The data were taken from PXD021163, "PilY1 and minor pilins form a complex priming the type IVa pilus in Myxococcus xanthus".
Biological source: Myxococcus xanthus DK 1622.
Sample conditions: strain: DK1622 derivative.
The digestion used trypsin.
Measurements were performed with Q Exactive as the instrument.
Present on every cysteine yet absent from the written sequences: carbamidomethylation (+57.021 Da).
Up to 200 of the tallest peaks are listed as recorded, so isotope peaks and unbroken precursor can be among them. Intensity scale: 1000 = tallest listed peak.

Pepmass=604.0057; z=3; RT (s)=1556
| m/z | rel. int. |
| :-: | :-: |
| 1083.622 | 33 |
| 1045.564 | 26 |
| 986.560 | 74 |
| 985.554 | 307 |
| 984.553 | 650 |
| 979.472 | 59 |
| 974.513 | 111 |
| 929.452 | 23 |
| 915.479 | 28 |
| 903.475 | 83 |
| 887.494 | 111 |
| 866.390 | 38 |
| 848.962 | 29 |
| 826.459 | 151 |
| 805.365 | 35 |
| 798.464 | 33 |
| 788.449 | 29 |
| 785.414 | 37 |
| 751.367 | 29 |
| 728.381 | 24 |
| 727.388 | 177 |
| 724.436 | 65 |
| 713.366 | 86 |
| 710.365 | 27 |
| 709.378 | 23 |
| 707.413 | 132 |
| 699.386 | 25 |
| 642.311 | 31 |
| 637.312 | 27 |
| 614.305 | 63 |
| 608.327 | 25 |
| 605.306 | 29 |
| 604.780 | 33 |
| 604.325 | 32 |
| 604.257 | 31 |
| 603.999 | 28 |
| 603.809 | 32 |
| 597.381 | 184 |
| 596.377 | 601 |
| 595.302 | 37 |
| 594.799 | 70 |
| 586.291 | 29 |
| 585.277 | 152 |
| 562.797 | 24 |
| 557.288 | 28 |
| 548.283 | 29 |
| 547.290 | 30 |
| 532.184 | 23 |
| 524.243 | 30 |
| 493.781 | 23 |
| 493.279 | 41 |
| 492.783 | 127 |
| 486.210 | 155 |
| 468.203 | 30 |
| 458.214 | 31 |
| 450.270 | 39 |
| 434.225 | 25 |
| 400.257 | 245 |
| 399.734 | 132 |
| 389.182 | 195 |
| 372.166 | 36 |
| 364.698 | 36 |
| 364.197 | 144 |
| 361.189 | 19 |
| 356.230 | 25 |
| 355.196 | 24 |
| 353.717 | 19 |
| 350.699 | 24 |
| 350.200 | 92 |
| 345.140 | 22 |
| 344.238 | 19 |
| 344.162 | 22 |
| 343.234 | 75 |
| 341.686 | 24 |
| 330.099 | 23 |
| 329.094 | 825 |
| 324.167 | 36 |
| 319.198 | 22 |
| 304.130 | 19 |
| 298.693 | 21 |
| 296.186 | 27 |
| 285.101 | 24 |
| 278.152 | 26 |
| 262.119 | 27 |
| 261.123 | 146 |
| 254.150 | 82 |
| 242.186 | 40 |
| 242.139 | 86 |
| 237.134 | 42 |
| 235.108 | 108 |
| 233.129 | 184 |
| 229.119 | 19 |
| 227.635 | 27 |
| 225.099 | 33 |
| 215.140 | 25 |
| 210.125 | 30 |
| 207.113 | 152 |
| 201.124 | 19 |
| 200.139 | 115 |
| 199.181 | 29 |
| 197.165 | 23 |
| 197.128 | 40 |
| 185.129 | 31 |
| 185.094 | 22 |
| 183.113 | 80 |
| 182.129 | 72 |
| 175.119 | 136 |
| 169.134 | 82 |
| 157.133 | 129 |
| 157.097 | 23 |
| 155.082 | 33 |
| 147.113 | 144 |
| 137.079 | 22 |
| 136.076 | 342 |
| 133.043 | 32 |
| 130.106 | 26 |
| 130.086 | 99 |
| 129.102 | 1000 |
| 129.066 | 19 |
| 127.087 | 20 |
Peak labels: y1 = 147.113, y3 = 343.234, y4 = 400.257, y6 = 596.377, y6 2+ = 298.693, y7 = 724.436, y8 = 887.494, y9 = 984.553, y9 2+ = 492.783, y10 = 1083.622, y15 2+ = 848.962, b2 = 242.186, b3 = 356.230, b6 = 727.388, b6 2+ = 364.197, b7 = 826.459, y1-H2O = 129.102, y1-NH3 = 130.086, y7-NH3 = 707.413, b6-H2O = 709.378, b6-NH3 = 710.365, b6-H2O 2+ = 355.196, a7 = 798.464, internal PVG = 254.150, internal SHV = 324.167, internal FSH = 372.166, internal PYQ = 389.182, internal PVGPV = 450.270, internal NFSH = 486.210, Y immonium = 136.076, y1-H2O isotope = 130.106, Y immonium isotope = 137.079, y3 isotope = 344.238, b6 2+ isotope = 364.698, y9 2+ isotope = 493.279, y9 2+ 2nd isotope = 493.781, y6 isotope = 597.381, y9 isotope = 985.554, y9 2nd isotope = 986.560
Candidate: LKNFSHVPYQPVGPVK [99%]
Modified residues: none
Elemental formula: C86H132N22O21
Precursor mass error: +0.8 ppm
Bonds covered: 11 of 15
Protein: Terpene synthase (MXAN_6247, Q1CYZ7)
Taxon: Myxococcus xanthus
Measured neutral mass: 1808.995 Da
Probably co-isolated: YAADLQLDTAK, 2+, precursor 604.81. Ions: b2 = 235.108, y3 = 319.198, y4 = 434.225, y7 = 788.449, y8 = 903.475, y9 = 974.513